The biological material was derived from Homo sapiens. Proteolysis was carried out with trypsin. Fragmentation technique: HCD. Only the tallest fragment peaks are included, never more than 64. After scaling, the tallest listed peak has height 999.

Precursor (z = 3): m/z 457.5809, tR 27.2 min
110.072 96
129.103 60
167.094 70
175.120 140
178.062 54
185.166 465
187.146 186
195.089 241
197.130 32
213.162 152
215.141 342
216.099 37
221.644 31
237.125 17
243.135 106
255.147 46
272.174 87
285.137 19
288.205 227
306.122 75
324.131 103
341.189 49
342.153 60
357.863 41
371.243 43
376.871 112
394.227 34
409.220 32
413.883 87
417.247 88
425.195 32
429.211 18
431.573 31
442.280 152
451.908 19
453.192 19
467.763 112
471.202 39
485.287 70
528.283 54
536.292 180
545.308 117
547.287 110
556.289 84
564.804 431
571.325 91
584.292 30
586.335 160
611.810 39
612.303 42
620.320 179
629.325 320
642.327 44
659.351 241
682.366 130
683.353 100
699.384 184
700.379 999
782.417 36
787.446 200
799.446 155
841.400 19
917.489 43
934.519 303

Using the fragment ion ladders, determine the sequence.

The precursor has m/z 457.5809 and charge 3+, which gives a neutral mass of 1369.721 Da.

y fragments, read from the C-terminus, starting with one water and one proton (19.018):
y1 175.120: +156.102 = R
y2 288.205: +113.085 = L/I
y3 417.247: +129.042 = E
y4 545.308: +128.061 = Q
y5 659.351: +114.043 = N
y6 787.446: +128.095 = K
y7 934.519: +147.073 = F
End of the y ladder to MH+: 436.21 = residues not identified by this step

With a proton (1.007) as the starting point, the b ladder from the N-terminus reads:
b2 243.135: +242.128 = a gap consistent with E + L/I, or K + N
b? 584.292: +341.157 = residues not identified by this step

b 243.135 plus y 934.519 differs from the neutral mass plus two protons by 194.08 = a gap consistent with G + H

Partial sequence: <gap 242.128><gap 194.08>FKNQELR. Mass does not tell L from I, so L stands for either.

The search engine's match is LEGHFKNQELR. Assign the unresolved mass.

- LE: calculated 242.127, observed 242.128
- GH: calculated 194.080, observed 194.08
The peptide's calculated mass is 1369.710 Da.

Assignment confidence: confident
Peak assignments: {"110.07": "imm. H", "167.09": "internal-GH-CO", "175.12": "y1", "195.09": "internal-GH", "215.14": "a2", "243.14": "b2", "285.14": "internal-HF", "288.21": "y2", "306.12": "internal-EGH-H2O", "324.13": "internal-EGH", "357.86": "y8+++", "376.87": "y9+++", "394.23": "y6++", "417.25": "y3", "451.91": "precursor-NH3+++", "467.76": "y7++", "471.20": "internal-EGHF", "528.28": "y4-NH3", "536.29": "y8++", "545.31": "y4", "556.29": "y9-NH3++", "564.80": "y9++", "584.29": "b5", "620.32": "y10-H2O++", "629.33": "y10++", "642.33": "y5-NH3", "659.35": "y5", "787.45": "y6", "917.49": "y7-NH3", "934.52": "y7"}